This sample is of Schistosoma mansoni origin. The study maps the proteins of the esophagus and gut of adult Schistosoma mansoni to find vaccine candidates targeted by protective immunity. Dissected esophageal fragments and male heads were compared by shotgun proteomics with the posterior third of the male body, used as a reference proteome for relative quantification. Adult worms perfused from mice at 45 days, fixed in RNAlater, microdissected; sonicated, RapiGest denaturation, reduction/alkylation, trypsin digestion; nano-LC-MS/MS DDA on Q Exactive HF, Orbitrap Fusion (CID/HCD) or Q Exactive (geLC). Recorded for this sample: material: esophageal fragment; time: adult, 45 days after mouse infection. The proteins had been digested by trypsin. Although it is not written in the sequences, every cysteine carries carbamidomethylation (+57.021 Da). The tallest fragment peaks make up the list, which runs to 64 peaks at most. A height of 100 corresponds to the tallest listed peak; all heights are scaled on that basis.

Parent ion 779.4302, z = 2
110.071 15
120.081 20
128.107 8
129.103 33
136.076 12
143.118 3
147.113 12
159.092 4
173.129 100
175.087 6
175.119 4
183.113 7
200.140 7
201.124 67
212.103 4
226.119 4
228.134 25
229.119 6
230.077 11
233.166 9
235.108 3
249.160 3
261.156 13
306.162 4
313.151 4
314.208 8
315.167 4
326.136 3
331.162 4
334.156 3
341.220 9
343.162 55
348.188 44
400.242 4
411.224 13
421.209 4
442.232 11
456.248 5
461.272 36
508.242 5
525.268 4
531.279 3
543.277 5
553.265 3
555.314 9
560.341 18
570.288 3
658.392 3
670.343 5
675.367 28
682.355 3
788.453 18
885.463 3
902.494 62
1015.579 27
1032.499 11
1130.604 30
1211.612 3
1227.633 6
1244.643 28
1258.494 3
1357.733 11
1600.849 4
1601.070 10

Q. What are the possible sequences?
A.
  SILNDINLDVISNK [0.99]

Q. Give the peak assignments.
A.
173.129,a2
201.124,b2
902.494,y8
343.162,internal LND
348.188,y3
461.272,y4
129.103,y1-H2O
1130.604,y10
1244.643,y11
675.367,y6
1015.579,y9
228.134,internal LN
788.453,y7
560.341,y5
261.156,y2
411.224,b4-NH3
147.113,y1
442.232,internal NLDV
1357.733,y12
230.077,internal ND
341.220,internal ILN
314.208,b3
200.140,internal LN-CO
183.113,b2-H2O
229.119,internal DI
1227.633,y11-NH3
543.277,b5
456.248,internal ILND
331.162,y3-NH3
525.268,b5-H2O
315.167,internal ISN
885.463,y8-NH3

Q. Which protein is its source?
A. Putative pdz domain containing protein (G4VC85), residues 222 to 235.

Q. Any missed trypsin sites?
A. There are none.

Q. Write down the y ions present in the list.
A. y1, y2, y3, y4, y5, y6, y7, y8, y9, y10, y11 and y12.